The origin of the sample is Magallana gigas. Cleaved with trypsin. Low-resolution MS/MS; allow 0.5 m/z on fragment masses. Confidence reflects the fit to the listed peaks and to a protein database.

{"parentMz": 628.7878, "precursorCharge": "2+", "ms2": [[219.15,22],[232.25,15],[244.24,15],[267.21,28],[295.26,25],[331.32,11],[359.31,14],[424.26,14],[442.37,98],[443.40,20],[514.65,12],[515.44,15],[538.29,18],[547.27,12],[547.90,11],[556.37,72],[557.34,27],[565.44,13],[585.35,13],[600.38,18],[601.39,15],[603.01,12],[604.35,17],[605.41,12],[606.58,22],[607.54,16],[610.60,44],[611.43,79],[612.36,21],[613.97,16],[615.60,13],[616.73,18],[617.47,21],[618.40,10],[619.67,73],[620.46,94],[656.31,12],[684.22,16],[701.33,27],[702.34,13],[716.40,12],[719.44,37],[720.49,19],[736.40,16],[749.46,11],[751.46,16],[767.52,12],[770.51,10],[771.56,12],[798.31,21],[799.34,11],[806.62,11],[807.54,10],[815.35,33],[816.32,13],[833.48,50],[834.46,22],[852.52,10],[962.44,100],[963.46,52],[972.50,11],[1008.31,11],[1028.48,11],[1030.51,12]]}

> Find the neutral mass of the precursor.
Using (m/z − 1.00728) × 2, the mass is 1255.561 Da.

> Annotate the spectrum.
232.25 y2 +GR | 442.37 y4 +PL | 556.37 y5 +N | 719.44 y6 +Y | 833.48 y7 +N | 962.44 y8 +E | 547.27 y9^2 +M | 295.26 b2 +YM | 424.26 b3 +E | 538.29 b4 +N | 701.33 b5 +Y | 815.35 b6 +N | 798.31 b6-NH3 | 267.21 a2 | 619.67 parent-H2O^2 | 443.40 y4+i | 557.34 y5+i | 702.34 b5+i | 720.49 y6+i | 799.34 b6-NH3+i | 816.32 b6+i | 834.46 y7+i | 963.46 y8+i

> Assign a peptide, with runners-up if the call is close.
YMENYNPLGR
Estimated confidence: very strong

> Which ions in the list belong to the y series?
y2, y4, y5, y6, y7, y8 and y9.

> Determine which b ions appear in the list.
b2, b3, b4, b5 and b6.

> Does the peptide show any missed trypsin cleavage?
No, none.